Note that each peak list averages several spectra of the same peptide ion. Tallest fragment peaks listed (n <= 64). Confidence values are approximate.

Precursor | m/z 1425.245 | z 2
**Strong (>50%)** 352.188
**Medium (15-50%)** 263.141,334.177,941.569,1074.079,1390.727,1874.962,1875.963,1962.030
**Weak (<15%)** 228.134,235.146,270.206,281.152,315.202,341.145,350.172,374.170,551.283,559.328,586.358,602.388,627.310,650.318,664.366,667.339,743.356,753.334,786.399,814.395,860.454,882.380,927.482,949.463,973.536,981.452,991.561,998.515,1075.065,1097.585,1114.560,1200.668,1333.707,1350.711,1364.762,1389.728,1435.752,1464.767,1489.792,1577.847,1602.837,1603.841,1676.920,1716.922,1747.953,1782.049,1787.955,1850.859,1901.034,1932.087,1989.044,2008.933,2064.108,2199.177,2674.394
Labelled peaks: 602.388: y6 | 786.399: b8 | 941.569: y9 | 949.463: b9 | 1389.728: y13 | 1390.727: y13 M+1 | 1603.841: y15 | 1716.922: y16 | 1787.955: y17 | 1901.034: y18 | 2064.108: y19
First choice: TSGLLGEQYLALN[Deamidated]VGFEDPELGTAILK [90%]
Molecular formula: C129H205N29O43
Explained intensity: 16%
Species: Escherichia coli

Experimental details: Sample species: Escherichia coli. The experiment used HCD for fragmentation.